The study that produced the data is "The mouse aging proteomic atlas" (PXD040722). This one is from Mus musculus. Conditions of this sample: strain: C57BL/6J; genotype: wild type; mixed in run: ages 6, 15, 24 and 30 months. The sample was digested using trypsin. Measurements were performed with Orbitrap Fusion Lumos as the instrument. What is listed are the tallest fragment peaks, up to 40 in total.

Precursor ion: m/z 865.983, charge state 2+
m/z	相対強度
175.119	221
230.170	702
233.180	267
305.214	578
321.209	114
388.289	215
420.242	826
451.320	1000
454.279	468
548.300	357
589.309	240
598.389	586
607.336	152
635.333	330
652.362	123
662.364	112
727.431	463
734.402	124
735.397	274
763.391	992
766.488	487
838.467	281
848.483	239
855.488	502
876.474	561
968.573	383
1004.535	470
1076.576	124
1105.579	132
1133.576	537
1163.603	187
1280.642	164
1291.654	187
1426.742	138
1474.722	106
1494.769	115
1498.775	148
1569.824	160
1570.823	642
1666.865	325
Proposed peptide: [TMTpro]-DQSQIQEFK[TMTpro] (99%)
Modifications: a TMTpro tag on the N-terminus and a TMTpro tag on K9 | Elemental formula: C64[13C]14H125N15[15N]4O24 | Theoretical neutral mass: 1729.9496 Da | Share of listed intensity explained: 63% | Bond coverage: 8 of 8 | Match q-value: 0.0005 | Residues whose order the peaks leave open: none
Peak assignments:
ion	m/z
tag ion	305.214
b1	420.242
y1	451.320
b2	548.300
y2	598.389
a3	607.336
b3	635.333
y3	727.431
a4	735.397
b4	763.391
y4-17	838.467
a5	848.483
y4	855.488
b5	876.474
y5	968.573
b6	1004.535
a7	1105.579
b7	1133.576
b8	1280.642